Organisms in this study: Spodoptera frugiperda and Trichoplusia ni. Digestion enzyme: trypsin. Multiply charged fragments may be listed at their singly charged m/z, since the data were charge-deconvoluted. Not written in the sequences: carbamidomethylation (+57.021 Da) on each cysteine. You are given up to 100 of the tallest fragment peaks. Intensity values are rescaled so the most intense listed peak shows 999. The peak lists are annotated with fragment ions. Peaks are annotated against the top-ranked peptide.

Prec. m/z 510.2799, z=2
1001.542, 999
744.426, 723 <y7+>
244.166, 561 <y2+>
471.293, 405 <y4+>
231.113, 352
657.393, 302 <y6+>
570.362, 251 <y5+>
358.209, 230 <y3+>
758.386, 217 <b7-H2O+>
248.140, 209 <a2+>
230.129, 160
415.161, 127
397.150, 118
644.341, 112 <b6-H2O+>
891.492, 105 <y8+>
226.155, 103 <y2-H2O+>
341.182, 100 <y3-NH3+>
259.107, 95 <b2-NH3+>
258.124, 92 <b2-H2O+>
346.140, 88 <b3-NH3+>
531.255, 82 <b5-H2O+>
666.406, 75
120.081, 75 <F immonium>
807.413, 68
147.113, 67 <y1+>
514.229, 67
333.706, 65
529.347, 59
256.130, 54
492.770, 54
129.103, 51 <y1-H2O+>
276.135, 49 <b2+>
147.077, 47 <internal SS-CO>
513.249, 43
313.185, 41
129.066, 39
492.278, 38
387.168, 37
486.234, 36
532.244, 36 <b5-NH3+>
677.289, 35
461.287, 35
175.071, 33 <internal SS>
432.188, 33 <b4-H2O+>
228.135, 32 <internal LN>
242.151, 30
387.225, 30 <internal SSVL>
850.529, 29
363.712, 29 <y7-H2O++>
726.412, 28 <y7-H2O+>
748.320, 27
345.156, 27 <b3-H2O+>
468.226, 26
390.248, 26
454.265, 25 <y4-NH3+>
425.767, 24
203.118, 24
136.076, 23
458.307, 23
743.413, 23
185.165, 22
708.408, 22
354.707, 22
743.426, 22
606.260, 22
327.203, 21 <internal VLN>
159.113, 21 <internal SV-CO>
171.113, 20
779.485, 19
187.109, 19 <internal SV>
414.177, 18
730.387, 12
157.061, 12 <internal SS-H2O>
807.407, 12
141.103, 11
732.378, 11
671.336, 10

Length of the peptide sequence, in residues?
Residues: 9.

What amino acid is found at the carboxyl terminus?
Lysine, K.

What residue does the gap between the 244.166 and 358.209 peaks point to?
The observed gap, 114.043, agrees with the residue mass of asparagine (N), 114.043.

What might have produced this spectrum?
{"QFSSVLNPK": 0.99}

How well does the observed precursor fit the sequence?
Calc. m/z 510.2796, error +0.5 ppm.

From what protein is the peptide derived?
ATP synthase mitochondrial F1 complex assembly factor 1 (LOC118270114, A0A2H1V782, Spodoptera frugiperda), residues 89 to 97; the same sequence is also encoded elsewhere (other genes: 1).

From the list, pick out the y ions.
y1, y2, y3, y4, y5, y6, y7 and y8.

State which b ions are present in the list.
b2.